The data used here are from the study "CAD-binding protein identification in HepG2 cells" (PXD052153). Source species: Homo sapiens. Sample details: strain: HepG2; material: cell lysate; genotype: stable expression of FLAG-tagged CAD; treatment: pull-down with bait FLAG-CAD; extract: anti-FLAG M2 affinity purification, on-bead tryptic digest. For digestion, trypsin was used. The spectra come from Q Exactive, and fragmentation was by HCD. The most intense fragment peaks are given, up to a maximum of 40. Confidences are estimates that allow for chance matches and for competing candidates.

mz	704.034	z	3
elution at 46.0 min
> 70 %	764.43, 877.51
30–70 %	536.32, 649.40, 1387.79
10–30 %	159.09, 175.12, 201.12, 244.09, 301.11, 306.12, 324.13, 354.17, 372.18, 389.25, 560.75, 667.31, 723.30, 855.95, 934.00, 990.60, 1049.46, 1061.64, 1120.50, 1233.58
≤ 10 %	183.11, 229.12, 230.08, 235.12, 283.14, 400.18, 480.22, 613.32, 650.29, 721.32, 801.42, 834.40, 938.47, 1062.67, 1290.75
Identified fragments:
y1 +R	175.12
y3 +TI	389.25
y4 +F	536.32
y5 +I	649.40
y6 +D	764.43
y7 +L	877.51
y8 +L	990.60
y9 +A	1061.64
y12 +PTQ	1387.79
y15(2+) +GEH	855.95
y17(2+) +GV	934.00
b3 +AGD	244.09
b4 +G	301.11
b5 +V	400.18
b8 +GEH	723.30
b11 +PTQ	1049.46
b12 +A	1120.50
b12(2+)	560.75
b13 +L	1233.58
a5	372.18
int LD-CO	201.12
int LD	229.12
int GDG	230.08
int HP	235.12
int GEH-H2O	306.12
int GEH	324.13
Call: AGDGVGEHPTQALLDIFTIR
Estimated probability: 0.99
Modified residues: none | Molecular formula: C93H148N26O30 | Calculated mass: 2109.0855 Da | Matched intensity: 84% | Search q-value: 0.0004 | Organism: Homo sapiens | Peptide ends: one end was not made by the enzyme | Residues the ladder does not order: A1-D3, G6-H8, P9-Q11, T18-I19